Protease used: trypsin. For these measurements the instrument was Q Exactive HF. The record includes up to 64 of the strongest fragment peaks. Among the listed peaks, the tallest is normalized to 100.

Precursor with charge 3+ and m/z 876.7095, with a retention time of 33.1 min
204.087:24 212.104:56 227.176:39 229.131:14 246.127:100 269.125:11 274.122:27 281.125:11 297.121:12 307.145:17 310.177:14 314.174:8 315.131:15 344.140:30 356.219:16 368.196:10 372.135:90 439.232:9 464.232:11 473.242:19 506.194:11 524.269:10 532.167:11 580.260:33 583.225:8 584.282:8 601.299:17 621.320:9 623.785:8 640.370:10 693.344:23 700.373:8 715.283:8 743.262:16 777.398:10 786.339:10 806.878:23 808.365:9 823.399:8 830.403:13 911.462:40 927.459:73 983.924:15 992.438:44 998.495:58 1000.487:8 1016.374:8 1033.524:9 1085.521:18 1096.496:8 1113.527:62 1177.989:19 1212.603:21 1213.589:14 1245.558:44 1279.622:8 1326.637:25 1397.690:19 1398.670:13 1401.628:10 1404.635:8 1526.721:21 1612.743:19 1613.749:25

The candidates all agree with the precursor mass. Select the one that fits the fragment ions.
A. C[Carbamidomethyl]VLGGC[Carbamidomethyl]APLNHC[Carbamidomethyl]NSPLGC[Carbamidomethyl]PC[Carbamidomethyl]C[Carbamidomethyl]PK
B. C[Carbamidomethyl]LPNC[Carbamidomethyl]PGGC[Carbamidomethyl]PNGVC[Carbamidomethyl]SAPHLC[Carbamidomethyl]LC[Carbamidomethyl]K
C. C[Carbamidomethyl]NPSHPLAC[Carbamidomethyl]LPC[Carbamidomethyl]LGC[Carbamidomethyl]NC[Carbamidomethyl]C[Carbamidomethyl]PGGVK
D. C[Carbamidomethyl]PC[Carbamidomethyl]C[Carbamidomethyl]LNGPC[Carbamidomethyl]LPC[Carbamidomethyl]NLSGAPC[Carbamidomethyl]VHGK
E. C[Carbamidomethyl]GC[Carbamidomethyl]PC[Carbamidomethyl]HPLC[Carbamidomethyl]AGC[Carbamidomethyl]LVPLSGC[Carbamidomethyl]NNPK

Best fit: B
The number of matched b and y ions is 0 for A, 15 for B, 1 for C, 0 for D and 1 for E.

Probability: 99%
Peak assignments:
| m/z | ion |
|---|---|
| 212.10 | PN internal |
| 246.13 | a2 |
| 269.13 | PNG internal |
| 274.12 | b2 |
| 307.15 | y2 |
| 368.20 | PNGV internal |
| 372.14 | PNC[Carbamidomethyl] internal |
| 464.23 | y7++ |
| 524.27 | HLC[Carbamidomethyl]L internal |
| 580.26 | y4 |
| 621.32 | PHLC[Carbamidomethyl]L internal |
| 693.34 | y5 |
| 806.88 | y14++ |
| 830.40 | y6 |
| 927.46 | y7 |
| 983.92 | y18-NH3++ |
| 992.44 | y18++ |
| 998.50 | y8 |
| 1016.37 | b9 |
| 1085.52 | y9 |
| 1177.99 | y21++ |
| 1245.56 | y10 |
| 1612.74 | y14 |
| 1613.75 | y14 isotope |
Likely co-fragmented peptide: LIEANVDSPNVQYYK, charge 2, m/z 876.95; its peaks: b2 227.18, y2 310.18, b3 356.22, y3 473.24, y4 601.30, b6 640.37, y5 700.37, y7 911.46, y9 1113.53, y11 1326.64, y13 1526.72